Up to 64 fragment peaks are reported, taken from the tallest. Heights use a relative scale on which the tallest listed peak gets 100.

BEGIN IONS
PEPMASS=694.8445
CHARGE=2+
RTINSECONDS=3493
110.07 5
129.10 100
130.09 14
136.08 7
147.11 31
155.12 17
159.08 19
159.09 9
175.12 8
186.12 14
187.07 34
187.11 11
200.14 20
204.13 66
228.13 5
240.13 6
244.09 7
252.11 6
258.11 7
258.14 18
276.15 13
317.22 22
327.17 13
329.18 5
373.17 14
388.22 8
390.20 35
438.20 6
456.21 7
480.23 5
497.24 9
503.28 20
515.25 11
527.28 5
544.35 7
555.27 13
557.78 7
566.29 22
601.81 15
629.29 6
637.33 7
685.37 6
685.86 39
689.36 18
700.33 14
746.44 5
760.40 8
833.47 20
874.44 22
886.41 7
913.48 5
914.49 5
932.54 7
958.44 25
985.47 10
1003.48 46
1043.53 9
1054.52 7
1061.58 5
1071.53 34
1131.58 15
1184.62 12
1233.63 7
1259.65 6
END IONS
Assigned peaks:
y1-H2O: 129.10
y8: 1003.48
y3: 390.20
b2: 187.07
y1: 147.11
y9^2: 566.29
y7: 874.44
internal AK: 200.14
y4: 503.28
a2: 159.08
y2-H2O: 258.14
y5: 689.36
y10^2: 601.81
y9: 1131.58
y1-NH3: 130.09
y3-NH3: 373.17
b7: 700.33
y2: 276.15
b5: 515.25
y8-H2O: 985.47
imm W: 159.09
b5-H2O: 497.24
y6: 760.40
internal T(+27.99)N: 244.09
y9-NH3^2: 557.78
b8: 886.41
b3: 258.11
y11^2: 637.33
b6: 629.29
internal LN: 228.13
internal AKT(+27.99): 329.18
Possible peptides:
1) DAAKT(+27.99)NAWLNEK (90%)
Calculated monoisotopic mass: 1387.6732 Da; Mass error: +0.9 ppm; Intensity explained: 57%; Bond coverage: 11 of 11; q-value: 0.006; Residues the ladder does not order: none

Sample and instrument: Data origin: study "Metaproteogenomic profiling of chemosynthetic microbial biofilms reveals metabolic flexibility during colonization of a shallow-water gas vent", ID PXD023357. The enzyme used for digestion was trypsin.